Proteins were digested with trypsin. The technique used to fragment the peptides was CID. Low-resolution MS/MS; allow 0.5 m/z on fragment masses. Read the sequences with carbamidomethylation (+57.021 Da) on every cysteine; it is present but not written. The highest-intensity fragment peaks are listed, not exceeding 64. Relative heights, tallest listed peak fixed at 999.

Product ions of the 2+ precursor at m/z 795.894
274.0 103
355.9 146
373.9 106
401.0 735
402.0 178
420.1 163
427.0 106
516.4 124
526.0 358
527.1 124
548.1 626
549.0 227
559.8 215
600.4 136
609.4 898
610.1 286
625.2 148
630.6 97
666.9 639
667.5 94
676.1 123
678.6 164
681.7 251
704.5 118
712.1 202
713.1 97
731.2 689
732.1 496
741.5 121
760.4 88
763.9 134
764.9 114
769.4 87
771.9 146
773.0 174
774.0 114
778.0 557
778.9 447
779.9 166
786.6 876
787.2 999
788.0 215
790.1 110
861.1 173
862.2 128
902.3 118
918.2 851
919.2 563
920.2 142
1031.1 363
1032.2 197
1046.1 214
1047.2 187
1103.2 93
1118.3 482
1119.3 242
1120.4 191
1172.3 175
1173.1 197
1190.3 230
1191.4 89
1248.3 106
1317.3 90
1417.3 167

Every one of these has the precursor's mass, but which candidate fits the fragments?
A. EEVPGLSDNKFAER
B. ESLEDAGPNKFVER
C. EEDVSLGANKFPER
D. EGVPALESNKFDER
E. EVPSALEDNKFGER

C, namely EEDVSLGANKFPER.

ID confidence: 0.99
Peak annotations: 355.9: b3-H2O+, 373.9: b3+, 401.0: y3+, 402.0: y3+ 13C, 516.4: y9++, 548.1: y4+, 549.0: y4+ 13C, 559.8: y10++ or b5+, 609.4: y11++, 666.9: y12++, 676.1: y5+, 712.1: b7-H2O+, 713.1: b7-H2O+ 13C, 731.2: y13++, 786.6: precursor-H2O++, 790.1: y6+, 861.1: y7+, 918.2: y8+, 919.2: y8+ 13C, 1031.1: y9+, 1032.2: y9+ 13C, 1118.3: y10+, 1119.3: y10+ 13C, 1172.3: b11-H2O+, 1190.3: b11+, 1191.4: b11+ 13C